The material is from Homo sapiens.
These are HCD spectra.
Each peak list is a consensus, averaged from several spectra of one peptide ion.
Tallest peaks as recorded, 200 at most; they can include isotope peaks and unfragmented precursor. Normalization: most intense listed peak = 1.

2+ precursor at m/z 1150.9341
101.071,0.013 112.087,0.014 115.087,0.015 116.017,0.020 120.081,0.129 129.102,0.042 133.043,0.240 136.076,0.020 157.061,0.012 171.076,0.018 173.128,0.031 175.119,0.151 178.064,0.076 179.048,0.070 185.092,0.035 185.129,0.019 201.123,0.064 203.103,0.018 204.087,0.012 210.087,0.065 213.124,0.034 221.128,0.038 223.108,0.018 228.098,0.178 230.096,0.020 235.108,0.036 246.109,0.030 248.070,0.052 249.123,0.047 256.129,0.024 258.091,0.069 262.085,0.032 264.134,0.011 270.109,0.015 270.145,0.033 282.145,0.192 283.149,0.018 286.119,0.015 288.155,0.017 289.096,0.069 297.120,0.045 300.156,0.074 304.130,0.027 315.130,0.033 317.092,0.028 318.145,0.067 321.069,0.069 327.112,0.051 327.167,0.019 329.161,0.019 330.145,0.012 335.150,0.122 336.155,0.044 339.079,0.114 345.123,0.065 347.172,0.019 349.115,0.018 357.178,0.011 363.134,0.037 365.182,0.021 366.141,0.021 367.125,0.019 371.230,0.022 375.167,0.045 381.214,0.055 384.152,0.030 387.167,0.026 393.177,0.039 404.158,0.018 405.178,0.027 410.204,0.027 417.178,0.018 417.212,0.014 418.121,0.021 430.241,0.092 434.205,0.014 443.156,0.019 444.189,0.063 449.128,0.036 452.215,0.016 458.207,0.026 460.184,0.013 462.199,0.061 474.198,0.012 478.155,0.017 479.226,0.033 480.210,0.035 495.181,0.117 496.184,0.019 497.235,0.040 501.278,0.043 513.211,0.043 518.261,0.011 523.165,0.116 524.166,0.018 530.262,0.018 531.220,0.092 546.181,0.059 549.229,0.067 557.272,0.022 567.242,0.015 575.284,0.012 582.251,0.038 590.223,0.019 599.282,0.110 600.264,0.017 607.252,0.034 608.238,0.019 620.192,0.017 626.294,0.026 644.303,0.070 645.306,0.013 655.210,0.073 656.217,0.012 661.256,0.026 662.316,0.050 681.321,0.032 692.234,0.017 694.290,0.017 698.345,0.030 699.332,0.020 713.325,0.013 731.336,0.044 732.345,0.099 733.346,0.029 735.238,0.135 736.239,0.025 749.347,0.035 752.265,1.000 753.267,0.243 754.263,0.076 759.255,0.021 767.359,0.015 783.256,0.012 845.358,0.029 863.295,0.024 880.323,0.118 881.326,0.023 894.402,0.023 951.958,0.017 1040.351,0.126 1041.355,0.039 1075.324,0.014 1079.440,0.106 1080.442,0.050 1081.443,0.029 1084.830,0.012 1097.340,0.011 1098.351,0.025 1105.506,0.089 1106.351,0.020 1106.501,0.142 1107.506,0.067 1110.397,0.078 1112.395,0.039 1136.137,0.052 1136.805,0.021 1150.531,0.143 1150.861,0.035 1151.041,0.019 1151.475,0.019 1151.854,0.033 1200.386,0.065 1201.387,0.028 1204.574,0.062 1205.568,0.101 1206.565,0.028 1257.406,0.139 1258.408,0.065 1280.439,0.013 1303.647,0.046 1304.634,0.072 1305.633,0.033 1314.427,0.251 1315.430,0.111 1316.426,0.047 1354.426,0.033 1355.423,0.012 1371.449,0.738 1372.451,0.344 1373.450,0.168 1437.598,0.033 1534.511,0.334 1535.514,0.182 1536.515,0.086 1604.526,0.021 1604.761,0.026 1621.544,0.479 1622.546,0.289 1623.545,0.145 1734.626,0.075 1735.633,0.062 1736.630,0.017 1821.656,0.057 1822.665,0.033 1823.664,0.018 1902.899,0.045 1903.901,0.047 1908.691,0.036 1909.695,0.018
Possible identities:
1. GSTFSSLSYGGGC(cam)C(cam)QPC(cam)C(cam)C(cam)R	99%
Modifications: carbamidomethylation on C13, carbamidomethylation on C14, carbamidomethylation on C17, carbamidomethylation on C18 and carbamidomethylation on C19
Monoisotopic mass: 2299.8537 Da
Share of listed intensity explained: 63%
Bond coverage: 17 of 19
Ion assignments:
101.071,immonium Q
112.087,immonium R-NH3
120.081,immonium F
133.043,immonium C(cam)
136.076,immonium Y
173.128,SL-CO internal
175.119,y1
201.123,SL internal
221.128,TF-CO internal
228.098,b3-H2O
230.096,PC(cam)-CO internal
235.108,FS internal
246.109,b3
249.123,TF internal
258.091,PC(cam) internal
270.145,SSL-H2O internal
288.155,SSL internal
289.096,C(cam)Q internal
318.145,STF-H2O internal
321.069,C(cam)C(cam) internal
335.150,y2
336.155,STF internal
365.182,a4
375.167,b4-H2O
393.177,b4
418.121,PC(cam)C(cam) internal
449.128,C(cam)C(cam)Q internal
452.215,a5
462.199,b5-H2O
478.155,y3-NH3
480.210,b5
495.181,y3
496.184,y3 isotope
546.181,C(cam)C(cam)QP internal
549.229,b6-H2O
567.242,b6
655.210,y4
656.217,y4 isotope
662.316,b7-H2O
735.238,y5-NH3
736.239,y5-NH3 isotope
749.347,b8-H2O
752.265,y5
753.267,y5 isotope
754.263,y5 2nd isotope
767.359,b8
863.295,y6-NH3
880.323,y6
881.326,y6 isotope
1040.351,y7
1041.355,y7 isotope
1200.386,y8
1201.387,y8 isotope
1257.406,y9
1258.408,y9 isotope
1314.427,y10
1315.430,y10 isotope
1316.426,y10 2nd isotope
1354.426,y11-NH3
1355.423,y11-NH3 isotope
1371.449,y11
1372.451,y11 isotope
1373.450,y11 2nd isotope
1534.511,y12
1535.514,y12 isotope
1536.515,y12 2nd isotope
1604.526,y13-NH3
1621.544,y13
1622.546,y13 isotope
1623.545,y13 2nd isotope
1734.626,y14
1735.633,y14 isotope
1736.630,y14 2nd isotope
1821.656,y15
1822.665,y15 isotope
1823.664,y15 2nd isotope
1908.691,y16
1909.695,y16 isotope